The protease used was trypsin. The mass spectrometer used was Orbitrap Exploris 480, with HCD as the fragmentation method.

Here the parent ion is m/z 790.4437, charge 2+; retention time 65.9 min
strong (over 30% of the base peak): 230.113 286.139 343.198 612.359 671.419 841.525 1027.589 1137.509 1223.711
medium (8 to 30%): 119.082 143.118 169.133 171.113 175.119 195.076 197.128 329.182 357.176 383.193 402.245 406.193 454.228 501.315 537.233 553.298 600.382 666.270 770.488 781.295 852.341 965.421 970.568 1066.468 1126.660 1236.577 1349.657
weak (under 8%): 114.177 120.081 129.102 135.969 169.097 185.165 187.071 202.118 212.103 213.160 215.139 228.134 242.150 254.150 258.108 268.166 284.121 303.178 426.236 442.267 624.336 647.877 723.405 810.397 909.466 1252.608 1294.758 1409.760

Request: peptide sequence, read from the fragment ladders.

The precursor appears at m/z 790.4437 with charge 2+; its neutral mass is 1578.873 Da.

y ladder as read from the C-terminus, with water plus a proton (19.018) as the base:
y1 175.119: +156.101 = R
y2 303.178: +128.059 = Q
y3 402.245: +99.067 = V
y4 501.315: +99.070 = V
y5 600.382: +99.067 = V
y6 671.419: +71.037 = A
y7 770.488: +99.069 = V
y8 841.525: +71.037 = A
y9 970.568: +129.043 = E
y10 1027.589: +57.021 = G
y11 1126.660: +99.071 = V
y12 1223.711: +97.051 = P
y13 1294.758: +71.047 = A
Remainder from the last y ion to MH+: 285.12 = unidentified residues

The b series is read from the N-terminus and starts from a proton (1.007):
b2 171.113: +170.106 = a gap consistent with A + V, or G + L/I
b3 286.139: +115.026 = D
b4 357.176: +71.037 = A
b5 454.228: +97.052 = P
b6 553.298: +99.070 = V
b? 810.397: +257.099 = a gap consistent with A + W, or E + Q
b? 909.466: +99.069 = V

These steps get as far as [170.106 Da]DAPVGEAVAVVVQR, leaving the gaps open.

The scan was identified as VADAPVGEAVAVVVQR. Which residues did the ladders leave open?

VA weighs 170.106, for the gap of 170.106.
Peptide mass: 1578.873 Da (calculated).

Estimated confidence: 0.99
Ion assignments: 143.118 a2, 169.097 internal AP, 169.133 internal PV-CO, 171.113 b2, 175.119 y1, 187.071 internal AD, 197.128 internal PV, 228.134 internal VQ, 242.150 internal AVA, 254.150 internal PVG, 258.108 internal ADA, 268.166 internal APV, 284.121 internal DAP, 286.139 b3, 303.178 y2, 329.182 a4, 357.176 b4, 383.193 internal DAPV, 402.245 y3, 426.236 a5, 454.228 b5, 501.315 y4, 553.298 b6, 600.382 y5, 612.359 y12++, 647.877 y13++, 671.419 y6, 770.488 y7, 810.397 b9, 841.525 y8, 909.466 b10, 970.568 y9, 1027.589 y10, 1126.660 y11, 1223.711 y12, 1294.758 y13
Further peaks fit a co-eluting peptide: TQLVATLADEMGSDK, 2+, precursor 789.89. Ions: 230.113 b2, 343.198 b3, 406.193 y4, 442.267 b4, 537.233 y5, 852.341 y8, 965.421 y9, 1066.468 y10, 1137.509 y11, 1236.577 y12, 1349.657 y13